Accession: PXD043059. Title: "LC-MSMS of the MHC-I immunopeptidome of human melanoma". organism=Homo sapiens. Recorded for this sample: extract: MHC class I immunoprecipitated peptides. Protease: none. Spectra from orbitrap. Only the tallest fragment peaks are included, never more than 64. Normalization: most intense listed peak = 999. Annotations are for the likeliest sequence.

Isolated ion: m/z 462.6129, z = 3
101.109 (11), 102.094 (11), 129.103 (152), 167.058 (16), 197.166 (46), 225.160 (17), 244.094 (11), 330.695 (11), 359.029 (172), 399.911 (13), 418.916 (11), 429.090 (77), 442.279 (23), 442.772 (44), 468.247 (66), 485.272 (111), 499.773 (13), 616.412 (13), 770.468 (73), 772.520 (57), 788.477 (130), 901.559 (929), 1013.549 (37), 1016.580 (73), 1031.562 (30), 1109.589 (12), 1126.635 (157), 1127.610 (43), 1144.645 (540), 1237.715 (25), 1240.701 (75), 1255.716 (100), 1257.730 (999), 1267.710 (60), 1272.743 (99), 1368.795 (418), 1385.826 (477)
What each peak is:
101.109 a1
225.160 b2-NH3
244.094 int(QD)
442.279 y7-H2O²⁺
442.772 y7-NH3²⁺
468.247 b4-NH3
485.272 b4
616.412 y5
772.520 y6
901.559 y7
1016.580 y8
1126.635 b9
1127.610 y9-NH3
1144.645 y9
1240.701 y10-NH3
1257.730 y10
1385.826 precursor
Likeliest peptide: KLQDERTVRKI, probability 99%
Theoretical neutral mass: 1384.8150 Da
Explained intensity: 71%
Backbone bonds with an ion: 7 of 10
Precursor neutral mass: 1384.817 Da
Order taken from the database: T7-R9, K10-I11